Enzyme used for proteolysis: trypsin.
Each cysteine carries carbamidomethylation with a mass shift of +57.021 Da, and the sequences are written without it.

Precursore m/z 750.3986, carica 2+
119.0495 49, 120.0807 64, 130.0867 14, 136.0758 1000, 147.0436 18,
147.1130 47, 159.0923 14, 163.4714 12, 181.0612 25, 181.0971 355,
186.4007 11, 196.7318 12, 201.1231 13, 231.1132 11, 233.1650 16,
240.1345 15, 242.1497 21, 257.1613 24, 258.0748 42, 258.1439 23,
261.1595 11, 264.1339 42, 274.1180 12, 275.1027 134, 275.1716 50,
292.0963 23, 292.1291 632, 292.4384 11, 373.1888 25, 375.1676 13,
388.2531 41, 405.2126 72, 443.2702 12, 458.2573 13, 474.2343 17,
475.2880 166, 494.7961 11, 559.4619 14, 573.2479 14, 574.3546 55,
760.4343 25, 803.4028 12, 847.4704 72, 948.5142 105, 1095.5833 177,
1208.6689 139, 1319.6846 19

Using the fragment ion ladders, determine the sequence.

Since the precursor at m/z 750.3986 has charge 2+, its neutral mass is 1498.783 Da.

Stepping through the y ions from the C-terminus, beginning from water plus a proton (19.018):
y1 147.1130: +128.0952 = K
y2 275.1716: +128.0586 = Q
y3 388.2531: +113.0815 = L/I
y4 475.2880: +87.0349 = S
y5 574.3546: +99.0666 = V
y6 760.4343: +186.0797 = W
y7 847.4704: +87.0361 = S
y8 948.5142: +101.0438 = T
y9 1095.5833: +147.0691 = F
y10 1208.6689: +113.0856 = L/I
Gap between the last y ion and the whole peptide (MH+): 291.12 = possibly Q + Y

From the N-terminus, the b series, with one proton (1.007) as its origin:
b2 292.1291: +291.1218 = possibly Q + Y
b3 405.2126: +113.0835 = L/I

From these steps alone: [291.1218]LFTSWVSLQK. Each L may be isoleucine.

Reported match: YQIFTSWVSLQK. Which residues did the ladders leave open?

291.1218: YQ, 291.122 by calculation
The whole peptide comes to 1498.782 Da, against 1498.783 measured.

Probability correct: 99%
Fragment annotation: imm(Y) at 136.08; b(2) at 292.13; y(9) at 1095.58; y(4) at 475.29; y(10) at 1208.67; b(2)-NH3 at 275.10; y(8) at 948.51; y(7) at 847.47; b(3) at 405.21; imm(F) at 120.08; y(5) at 574.35; y(2) at 275.17; y(1) at 147.11; a(2) at 264.13; y(3) at 388.25; int SWV at 373.19; y(6) at 760.43; y(2)-H2O at 257.16; y(2)-NH3 at 258.14; int QI at 242.15; int TSWV at 474.23; int IF-CO at 233.17; y(1)-NH3 at 130.09; imm(W) at 159.09; y(4)-NH3 at 458.26; int TSW at 375.17; int SL at 201.12; b(2)-H2O at 274.12; int IF at 261.16